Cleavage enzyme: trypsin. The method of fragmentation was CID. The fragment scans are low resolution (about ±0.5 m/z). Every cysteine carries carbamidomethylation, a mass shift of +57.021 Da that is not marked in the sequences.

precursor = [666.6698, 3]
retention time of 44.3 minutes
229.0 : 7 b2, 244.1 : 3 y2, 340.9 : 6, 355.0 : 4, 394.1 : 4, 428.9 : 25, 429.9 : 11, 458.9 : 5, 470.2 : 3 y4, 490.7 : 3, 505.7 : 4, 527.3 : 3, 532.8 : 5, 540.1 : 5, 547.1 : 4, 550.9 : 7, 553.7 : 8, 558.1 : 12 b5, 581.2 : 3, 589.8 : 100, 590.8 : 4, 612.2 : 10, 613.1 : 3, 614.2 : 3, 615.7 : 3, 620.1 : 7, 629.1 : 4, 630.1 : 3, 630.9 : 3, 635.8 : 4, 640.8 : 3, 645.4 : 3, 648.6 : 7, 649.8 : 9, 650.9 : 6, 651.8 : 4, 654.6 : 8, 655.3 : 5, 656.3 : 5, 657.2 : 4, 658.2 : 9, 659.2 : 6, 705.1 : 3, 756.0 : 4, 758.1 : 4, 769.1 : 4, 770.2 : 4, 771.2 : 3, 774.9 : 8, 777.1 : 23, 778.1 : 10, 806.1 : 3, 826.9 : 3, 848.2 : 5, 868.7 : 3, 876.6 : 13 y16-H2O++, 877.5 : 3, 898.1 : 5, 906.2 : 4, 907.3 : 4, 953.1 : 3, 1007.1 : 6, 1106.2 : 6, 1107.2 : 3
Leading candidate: VEVETAETQLETPTPEPK [confident, 99%]
PTMs: none | Chemical formula: C86H140N20O34 | Theoretical neutral mass: 1996.9841 Da | Cleavages seen: 4 of 17 | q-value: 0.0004 | Observed mass: 1996.988 Da | Stretches of unproven order: V1-E2, V3-T5, A6-T14, P15-E16, P17-K18